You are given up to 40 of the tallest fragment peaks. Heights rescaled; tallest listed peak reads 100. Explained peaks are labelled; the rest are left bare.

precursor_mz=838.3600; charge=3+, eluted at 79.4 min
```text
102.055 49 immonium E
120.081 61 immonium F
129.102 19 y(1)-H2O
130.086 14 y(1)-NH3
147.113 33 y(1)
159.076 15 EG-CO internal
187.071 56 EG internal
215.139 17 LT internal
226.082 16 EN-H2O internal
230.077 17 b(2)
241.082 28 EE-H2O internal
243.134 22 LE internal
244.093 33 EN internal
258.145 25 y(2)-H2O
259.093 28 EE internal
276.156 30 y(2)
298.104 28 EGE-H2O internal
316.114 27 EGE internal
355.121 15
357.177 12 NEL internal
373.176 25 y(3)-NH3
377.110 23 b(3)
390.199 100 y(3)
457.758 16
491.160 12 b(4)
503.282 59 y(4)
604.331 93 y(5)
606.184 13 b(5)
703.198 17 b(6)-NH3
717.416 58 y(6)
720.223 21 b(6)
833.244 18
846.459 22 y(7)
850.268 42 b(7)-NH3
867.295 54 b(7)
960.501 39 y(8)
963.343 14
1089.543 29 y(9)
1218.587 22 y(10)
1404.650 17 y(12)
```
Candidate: DNM(ox)NDNFLEGEEENELTLNEK, 99%
Mass error: +1.4 ppm | Bonds covered: 17 of 20 | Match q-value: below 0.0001 | Species: Homo sapiens | Observed mass: 2512.058 Da | Residues the ladder does not order: D1-N2, L8-E9, G10-E11

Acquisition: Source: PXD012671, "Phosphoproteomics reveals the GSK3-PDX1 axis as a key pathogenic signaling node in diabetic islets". The study's record names Homo sapiens and Mus musculus. Recorded for this sample: material: pancreatic islets. Peptides were generated by digestion with trypsin. Acquisition details: instrument Q Exactive, fragmentation HCD.